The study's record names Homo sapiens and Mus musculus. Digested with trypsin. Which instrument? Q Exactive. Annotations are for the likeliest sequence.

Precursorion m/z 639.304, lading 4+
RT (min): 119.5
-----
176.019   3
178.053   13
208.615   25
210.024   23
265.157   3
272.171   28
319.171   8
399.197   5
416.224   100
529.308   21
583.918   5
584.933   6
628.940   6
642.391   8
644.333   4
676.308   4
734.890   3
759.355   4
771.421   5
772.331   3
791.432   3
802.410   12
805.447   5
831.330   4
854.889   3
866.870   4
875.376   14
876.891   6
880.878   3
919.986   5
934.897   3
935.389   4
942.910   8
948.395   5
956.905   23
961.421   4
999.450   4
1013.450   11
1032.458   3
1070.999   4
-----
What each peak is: 416.224 y4 | 208.615 y4^2 | 956.905 b16^2 | 529.308 y5 | 875.376 b15^2 | 802.410 b7 | 1013.450 b17^2 | 319.171 y3 | 642.391 y6 | 876.891 y15^2 | 583.918 b15^3 | 399.197 y4-NH3 | 948.395 b16-NH3^2 | 805.447 y7 | 866.870 b15-NH3^2 | 265.157 y5^2
Possible peptides:
  KKGLEMDPIDC[+57.0215]TPPEYILPGSR with a calcium ion in place of two protons (+37.947 Da); the site is not settled 40%